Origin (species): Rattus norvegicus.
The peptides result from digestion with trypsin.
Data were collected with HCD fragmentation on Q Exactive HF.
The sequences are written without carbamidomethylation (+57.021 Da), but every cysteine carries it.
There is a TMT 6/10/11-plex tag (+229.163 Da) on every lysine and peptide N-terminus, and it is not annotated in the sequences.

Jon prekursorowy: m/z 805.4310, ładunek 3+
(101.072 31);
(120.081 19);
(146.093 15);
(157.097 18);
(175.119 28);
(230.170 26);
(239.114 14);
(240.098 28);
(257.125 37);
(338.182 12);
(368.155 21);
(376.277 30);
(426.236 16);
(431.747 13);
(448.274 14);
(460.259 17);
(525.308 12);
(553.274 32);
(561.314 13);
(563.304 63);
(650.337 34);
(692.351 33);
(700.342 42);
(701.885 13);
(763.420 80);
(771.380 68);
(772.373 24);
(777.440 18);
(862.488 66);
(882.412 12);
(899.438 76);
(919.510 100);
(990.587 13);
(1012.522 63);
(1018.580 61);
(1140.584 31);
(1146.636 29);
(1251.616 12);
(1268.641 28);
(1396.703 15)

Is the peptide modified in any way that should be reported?
Yes, it has deamidation on N3.

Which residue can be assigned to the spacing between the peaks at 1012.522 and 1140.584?
They sit 128.062 apart, and that matches glutamine (Q) (residue mass 128.059).

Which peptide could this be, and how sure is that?
FAN(+0.98)SLVGVQQQLQAFNTYR - secure, 99%

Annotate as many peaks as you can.
- y1, 175.12
- y2, 338.18
- y4, 553.27
- y5, 700.34
- y6, 771.38
- y7, 899.44
- y8, 1012.52
- y9, 1140.58
- y10, 1268.64
- y11, 1396.70
- b2, 448.27
- b3, 563.30
- b4, 650.34
- b5, 763.42
- b6, 862.49
- b7, 919.51
- b8, 1018.58
- b9, 1146.64
- y7-NH3, 882.41
- y10-NH3, 1251.62
- a8, 990.59
- VG internal, 157.10
- QQ internal, 257.13
- LQAF internal, 460.26
- imm(Q), 101.07
- imm(F), 120.08
- tag ion, 230.17

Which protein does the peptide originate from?
Spectrin beta chain (Sptbn1, A6JQC5), residues 330 to 348.

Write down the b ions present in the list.
b2, b3, b4, b5, b6, b7, b8 and b9.